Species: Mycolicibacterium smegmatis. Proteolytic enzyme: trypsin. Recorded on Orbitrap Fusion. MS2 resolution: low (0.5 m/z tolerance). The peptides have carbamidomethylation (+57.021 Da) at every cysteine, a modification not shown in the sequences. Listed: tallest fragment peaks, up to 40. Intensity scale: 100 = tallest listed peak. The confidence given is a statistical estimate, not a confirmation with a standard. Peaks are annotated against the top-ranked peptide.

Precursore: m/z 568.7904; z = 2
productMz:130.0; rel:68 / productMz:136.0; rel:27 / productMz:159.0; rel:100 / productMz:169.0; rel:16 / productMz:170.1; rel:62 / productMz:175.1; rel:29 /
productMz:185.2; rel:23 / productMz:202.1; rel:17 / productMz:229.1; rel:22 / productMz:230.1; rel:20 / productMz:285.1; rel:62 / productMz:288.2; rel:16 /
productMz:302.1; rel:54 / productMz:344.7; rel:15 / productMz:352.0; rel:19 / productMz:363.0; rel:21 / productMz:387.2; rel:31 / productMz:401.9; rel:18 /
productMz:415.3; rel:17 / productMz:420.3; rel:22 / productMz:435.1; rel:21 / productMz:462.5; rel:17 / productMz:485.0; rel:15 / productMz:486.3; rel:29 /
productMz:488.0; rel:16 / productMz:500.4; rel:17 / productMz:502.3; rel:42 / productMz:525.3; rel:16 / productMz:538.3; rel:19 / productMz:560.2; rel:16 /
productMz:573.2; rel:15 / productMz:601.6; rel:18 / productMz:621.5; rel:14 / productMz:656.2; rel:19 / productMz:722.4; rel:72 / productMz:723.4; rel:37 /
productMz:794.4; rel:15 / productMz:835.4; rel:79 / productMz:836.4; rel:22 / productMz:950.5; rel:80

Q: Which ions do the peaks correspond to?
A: 175.1 = y1 +R; 288.2 = y2 +L; 502.3 = y4 +DV; 722.4 = y6 +GY; 835.4 = y7 +L; 950.5 = y8 +D; 302.1 = b2 +WD; 415.3 = b3 +L; 387.2 = y3 or a3; 136.0 = imm Y; 723.4 = y6 isotope; 836.4 = y7 isotope

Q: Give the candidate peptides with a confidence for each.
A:
- WDLGYDVLR: 99%

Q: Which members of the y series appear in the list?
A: y1, y2, y4, y6, y7 and y8.

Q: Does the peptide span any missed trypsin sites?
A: No site was missed.

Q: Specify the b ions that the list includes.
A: b2 and b3.